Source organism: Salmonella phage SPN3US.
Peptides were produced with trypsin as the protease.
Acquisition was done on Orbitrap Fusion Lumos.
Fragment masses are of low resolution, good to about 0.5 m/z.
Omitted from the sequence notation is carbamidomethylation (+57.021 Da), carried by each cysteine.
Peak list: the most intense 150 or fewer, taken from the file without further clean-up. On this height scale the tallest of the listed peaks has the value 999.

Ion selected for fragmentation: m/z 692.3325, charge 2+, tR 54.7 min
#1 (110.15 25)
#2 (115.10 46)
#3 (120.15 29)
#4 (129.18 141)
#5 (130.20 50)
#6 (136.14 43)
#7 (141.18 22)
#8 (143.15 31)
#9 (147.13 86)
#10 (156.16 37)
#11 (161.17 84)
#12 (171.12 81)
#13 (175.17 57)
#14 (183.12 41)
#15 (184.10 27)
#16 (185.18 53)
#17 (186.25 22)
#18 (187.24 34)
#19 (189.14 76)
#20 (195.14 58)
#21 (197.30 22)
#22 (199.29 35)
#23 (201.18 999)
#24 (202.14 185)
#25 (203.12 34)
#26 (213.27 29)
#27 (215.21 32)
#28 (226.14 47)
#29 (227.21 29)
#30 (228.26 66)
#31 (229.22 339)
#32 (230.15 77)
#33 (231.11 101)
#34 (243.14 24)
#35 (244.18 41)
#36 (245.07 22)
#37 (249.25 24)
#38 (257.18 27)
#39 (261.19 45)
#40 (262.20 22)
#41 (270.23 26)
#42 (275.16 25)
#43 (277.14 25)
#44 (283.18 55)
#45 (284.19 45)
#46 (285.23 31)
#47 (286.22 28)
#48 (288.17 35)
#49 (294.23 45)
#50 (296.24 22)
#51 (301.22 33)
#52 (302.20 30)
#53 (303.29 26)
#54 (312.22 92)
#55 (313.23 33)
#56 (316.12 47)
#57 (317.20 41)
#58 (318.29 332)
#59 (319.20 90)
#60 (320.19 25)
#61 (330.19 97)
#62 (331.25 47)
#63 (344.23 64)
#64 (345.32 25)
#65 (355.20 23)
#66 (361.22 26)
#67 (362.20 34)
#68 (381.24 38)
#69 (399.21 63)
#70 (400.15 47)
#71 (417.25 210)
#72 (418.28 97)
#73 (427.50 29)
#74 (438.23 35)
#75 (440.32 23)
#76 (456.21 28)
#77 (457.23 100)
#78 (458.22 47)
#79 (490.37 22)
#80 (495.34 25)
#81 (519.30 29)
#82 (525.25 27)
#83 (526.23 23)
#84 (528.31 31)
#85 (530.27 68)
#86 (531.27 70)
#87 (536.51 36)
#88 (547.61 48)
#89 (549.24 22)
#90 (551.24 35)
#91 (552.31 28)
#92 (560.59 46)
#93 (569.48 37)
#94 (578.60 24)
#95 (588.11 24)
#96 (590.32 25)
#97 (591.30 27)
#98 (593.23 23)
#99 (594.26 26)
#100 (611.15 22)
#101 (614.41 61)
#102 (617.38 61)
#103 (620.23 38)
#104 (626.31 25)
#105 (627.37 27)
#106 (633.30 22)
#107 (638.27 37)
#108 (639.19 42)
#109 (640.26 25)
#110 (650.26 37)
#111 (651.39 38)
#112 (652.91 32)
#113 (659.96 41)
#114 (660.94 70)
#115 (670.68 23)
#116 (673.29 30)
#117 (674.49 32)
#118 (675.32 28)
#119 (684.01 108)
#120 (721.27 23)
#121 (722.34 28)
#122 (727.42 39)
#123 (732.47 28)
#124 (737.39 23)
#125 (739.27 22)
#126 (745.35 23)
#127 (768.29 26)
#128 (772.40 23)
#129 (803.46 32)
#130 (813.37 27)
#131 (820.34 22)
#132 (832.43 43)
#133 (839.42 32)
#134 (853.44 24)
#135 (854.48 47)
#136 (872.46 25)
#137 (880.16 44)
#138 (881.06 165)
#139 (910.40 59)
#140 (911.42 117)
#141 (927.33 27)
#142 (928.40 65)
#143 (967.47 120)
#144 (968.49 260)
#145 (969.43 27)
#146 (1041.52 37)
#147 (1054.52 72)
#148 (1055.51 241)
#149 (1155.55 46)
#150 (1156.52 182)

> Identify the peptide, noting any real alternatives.
DITSGGCYLVGNK
Est. probability: 0.99
Alternative assignments: none

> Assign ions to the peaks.
| m/z | ion |
|---|---|
| 129.18 | y1-18 |
| 136.14 | imm(Y) |
| 147.13 | y1 |
| 201.18 | a2 |
| 229.22 | b2 |
| 243.14 | y2-18 |
| 244.18 | y2-17 |
| 261.19 | y2 |
| 301.22 | y3-17 |
| 312.22 | b3-18 |
| 318.29 | y3 |
| 330.19 | b3 |
| 417.25 | b4 or y4 |
| 456.21 | b5-18 |
| 457.23 | b5-17 |
| 530.27 | y5 |
| 531.27 | b6 |
| 673.29 | b7-18 |
| 853.44 | y7 |
| 967.47 | y9 or b9 |
| 1054.52 | y10 |
| 1155.55 | y11 |

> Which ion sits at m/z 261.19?
That peak, m/z 261.19, is y2: the last 2 residues (NK), charge 1+.

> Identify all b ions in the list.
b2, b3 and b6.

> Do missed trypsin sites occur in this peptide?
No site was missed.

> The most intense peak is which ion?
The peak at m/z 201.18 belongs to a2, i.e. the first 2 residues (DI), charge 1+, minus CO.